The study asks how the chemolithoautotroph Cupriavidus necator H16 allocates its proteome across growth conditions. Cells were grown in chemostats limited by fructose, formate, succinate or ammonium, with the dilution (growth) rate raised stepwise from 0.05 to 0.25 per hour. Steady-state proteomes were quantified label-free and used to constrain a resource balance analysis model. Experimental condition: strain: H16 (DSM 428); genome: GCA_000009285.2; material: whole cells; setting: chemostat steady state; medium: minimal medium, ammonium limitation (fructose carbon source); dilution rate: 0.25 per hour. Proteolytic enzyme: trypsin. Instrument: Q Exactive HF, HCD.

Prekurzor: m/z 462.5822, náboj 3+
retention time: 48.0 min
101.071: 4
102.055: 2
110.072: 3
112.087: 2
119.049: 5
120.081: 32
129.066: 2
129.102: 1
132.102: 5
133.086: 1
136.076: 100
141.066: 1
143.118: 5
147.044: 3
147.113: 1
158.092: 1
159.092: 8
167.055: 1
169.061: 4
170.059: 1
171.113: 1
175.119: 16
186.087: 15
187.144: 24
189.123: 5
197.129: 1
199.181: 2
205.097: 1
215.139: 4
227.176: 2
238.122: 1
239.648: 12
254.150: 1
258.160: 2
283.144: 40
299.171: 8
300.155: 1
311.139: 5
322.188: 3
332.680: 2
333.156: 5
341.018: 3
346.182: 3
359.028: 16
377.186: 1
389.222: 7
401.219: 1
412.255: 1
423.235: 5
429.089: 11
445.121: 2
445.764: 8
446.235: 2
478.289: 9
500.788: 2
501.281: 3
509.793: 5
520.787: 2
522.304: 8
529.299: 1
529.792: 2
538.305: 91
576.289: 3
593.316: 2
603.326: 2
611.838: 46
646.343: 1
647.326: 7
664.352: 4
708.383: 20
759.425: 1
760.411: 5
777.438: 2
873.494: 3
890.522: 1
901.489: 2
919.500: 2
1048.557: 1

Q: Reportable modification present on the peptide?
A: No, none.

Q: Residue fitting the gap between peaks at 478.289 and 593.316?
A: The two peaks differ by 115.027; this matches aspartate (D), residue mass 115.027.

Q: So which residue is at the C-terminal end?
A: That is arginine (R).

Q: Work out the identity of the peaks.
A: 101.07 immonium Q, 112.09 immonium R-NH3, 120.08 immonium F, 136.08 immonium Y, 158.09 y1-NH3, 175.12 y1, 186.09 int GQ, 199.18 int LL-CO, 205.10 int FG, 227.18 int LL, 239.65 y3^2+, 283.14 a2, 299.17 int GQL, 300.16 int LAD, 311.14 b2, 332.68 y5^2+, 333.16 int FGQ, 389.22 y6^2+, 412.26 int GQLL, 445.76 y7^2+, 478.29 y3, 500.79 y8-H2O^2+, 501.28 y8-NH3^2+, 509.79 y8^2+, 529.30 y9-H2O^2+, 529.79 y9-NH3^2+, 538.31 y9^2+, 576.29 y4-NH3, 593.32 y4, 603.33 y10-NH3^2+, 611.84 y10^2+, 646.34 y5-H2O, 647.33 y5-NH3, 664.35 y5, 759.43 y6-H2O, 760.41 y6-NH3, 777.44 y6, 873.49 y7-NH3, 890.52 y7

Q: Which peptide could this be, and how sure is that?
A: YFGQLLADFRR
Est. probability: 0.99
Competing matches: nothing close

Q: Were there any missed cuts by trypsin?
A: The peptide has 1, after R10.

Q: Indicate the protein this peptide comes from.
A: Dihydrolipoyllysine-residue acetyltransferase component of pyruvate dehydrogenase complex (pdhB, Q59098), residues 540 to 550; the same sequence is also encoded elsewhere (other genes: 1).

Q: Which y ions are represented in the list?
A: y1, y3, y4, y5, y6, y7, y8, y9 and y10.